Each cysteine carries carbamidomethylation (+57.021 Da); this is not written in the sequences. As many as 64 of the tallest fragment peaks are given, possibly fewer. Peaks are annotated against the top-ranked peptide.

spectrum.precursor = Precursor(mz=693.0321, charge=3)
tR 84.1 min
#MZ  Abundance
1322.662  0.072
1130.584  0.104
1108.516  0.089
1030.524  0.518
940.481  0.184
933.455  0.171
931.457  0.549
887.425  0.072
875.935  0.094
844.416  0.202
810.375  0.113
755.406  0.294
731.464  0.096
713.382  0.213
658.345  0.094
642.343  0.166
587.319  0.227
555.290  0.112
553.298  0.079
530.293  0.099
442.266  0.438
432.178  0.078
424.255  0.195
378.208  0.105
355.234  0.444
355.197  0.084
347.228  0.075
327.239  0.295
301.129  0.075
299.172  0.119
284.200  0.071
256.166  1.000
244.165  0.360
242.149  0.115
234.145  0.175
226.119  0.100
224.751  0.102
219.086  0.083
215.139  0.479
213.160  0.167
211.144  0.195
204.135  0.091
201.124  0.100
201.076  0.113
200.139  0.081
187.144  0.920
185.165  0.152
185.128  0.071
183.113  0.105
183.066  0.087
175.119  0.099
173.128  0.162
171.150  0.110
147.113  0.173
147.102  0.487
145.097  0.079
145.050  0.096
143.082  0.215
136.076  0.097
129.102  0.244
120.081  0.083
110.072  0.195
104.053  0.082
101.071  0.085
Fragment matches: immonium M 104.053; immonium H 110.072; y1-18 129.102; immonium Y 136.076; y1 147.113; a2 187.144; y2 204.135; b2 215.139; internal-GAP 226.119; internal-LGA 242.149; internal-LGGA 299.172; y9(2+) 378.208; y6 530.293; y7 587.319; y8 658.345; y9 755.406; y12 940.481; b13 1322.662
Proposed peptide: TLLGAHYMHLGGAPAGPAGTGK (fairly high)
Precursor error: +8.2 ppm; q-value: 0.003; Observed mass: 2076.074 Da
Likely also present: AALVVSMAAEPTPK/2 at m/z 692.88, with b2 143.082; y2 244.165; b3 256.166; b4 355.234; y4 442.266; y6 642.343; y7 713.382; y9 931.457; y10 1030.524

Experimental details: Derived from Chlamydomonas reinhardtii. The study asks how different transition zone proteins control the protein composition of cilia in Chlamydomonas reinhardtii. Cilia were isolated from wild type and three transition zone mutants (tctn1, cep290, nphp4) and profiled by label-free proteomics. Sample details: strain: 21gr (CC-1690, mt+); genotype: wild type; material: cilia. Proteins were subjected to digestion with trypsin. Instrument used: Q Exactive HF. Fragmentation used: HCD.